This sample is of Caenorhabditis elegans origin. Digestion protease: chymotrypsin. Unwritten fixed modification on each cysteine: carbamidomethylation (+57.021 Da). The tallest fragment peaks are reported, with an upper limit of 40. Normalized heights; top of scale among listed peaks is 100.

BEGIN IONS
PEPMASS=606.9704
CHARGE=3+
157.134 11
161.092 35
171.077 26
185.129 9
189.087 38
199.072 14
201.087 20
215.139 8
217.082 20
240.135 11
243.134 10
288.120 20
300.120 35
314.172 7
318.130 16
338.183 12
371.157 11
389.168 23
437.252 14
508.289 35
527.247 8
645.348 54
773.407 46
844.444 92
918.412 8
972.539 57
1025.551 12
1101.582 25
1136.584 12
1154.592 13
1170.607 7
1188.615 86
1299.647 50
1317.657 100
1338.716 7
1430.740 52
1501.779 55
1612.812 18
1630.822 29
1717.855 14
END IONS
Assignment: TSEAIESEKAQHAVRY
Reliability: 0.99
Formula: C77H123N23O28
Mass error: -0.8 ppm
Backbone bonds with an ion: 14 of 15
From protein: Lupus La protein (ssb-1, O01806)
Residues: 212-227
Protein's organism: Caenorhabditis elegans
Precursor neutral mass: 1817.889 Da
Peptide ends: one end was not made by the enzyme
What each peak is: y11 at 1317.657, y7 at 844.444, y10 at 1188.615, y8 at 972.539, y13 at 1501.779, y5 at 645.348, y12 at 1430.740, y11-H2O at 1299.647, y6 at 773.407, b2 at 189.087, b3-H2O at 300.120, a2 at 161.092, y4 at 508.289, y14 at 1630.822, b2-H2O at 171.077, y9 at 1101.582, b4 at 389.168, int(SEA) at 288.120, int(EA) at 201.087, int(SE) at 217.082, y14-H2O at 1612.812, b3 at 318.130, y15 at 1717.855, y3 at 437.252, int(SE-H2O) at 199.072, y2 at 338.183, int(AI-CO) at 157.134, b4-H2O at 371.157, int(IE) at 243.134, int(AI) at 185.129, int(IE-CO) at 215.139, int(EAI) at 314.172, y10-H2O at 1170.607